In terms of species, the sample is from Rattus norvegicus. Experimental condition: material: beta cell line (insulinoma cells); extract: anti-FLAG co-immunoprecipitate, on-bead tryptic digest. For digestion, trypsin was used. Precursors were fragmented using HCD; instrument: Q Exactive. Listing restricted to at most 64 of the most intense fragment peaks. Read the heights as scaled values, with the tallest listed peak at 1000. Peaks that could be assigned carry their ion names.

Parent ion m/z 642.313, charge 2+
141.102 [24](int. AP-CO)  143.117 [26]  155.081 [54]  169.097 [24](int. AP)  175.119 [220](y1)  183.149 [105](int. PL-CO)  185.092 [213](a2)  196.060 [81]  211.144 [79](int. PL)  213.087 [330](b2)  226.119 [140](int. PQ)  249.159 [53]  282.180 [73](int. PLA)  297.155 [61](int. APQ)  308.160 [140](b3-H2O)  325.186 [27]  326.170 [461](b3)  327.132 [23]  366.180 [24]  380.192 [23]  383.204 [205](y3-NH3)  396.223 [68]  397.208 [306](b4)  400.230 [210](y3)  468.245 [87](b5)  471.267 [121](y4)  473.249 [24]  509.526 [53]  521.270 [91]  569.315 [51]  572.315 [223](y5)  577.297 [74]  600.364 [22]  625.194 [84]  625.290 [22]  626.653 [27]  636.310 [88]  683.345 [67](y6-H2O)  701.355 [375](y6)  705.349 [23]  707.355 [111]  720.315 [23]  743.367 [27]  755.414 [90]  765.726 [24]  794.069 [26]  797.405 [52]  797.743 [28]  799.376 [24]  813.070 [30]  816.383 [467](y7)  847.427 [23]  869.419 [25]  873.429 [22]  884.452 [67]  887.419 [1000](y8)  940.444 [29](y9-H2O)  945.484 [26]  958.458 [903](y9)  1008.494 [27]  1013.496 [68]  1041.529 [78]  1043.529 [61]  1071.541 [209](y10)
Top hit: DPLAADETAPQR 0.99
Modified residues: none | Theoretical neutral mass: 1282.6153 Da | Intensity explained: 77% | Bond coverage: 9 of 11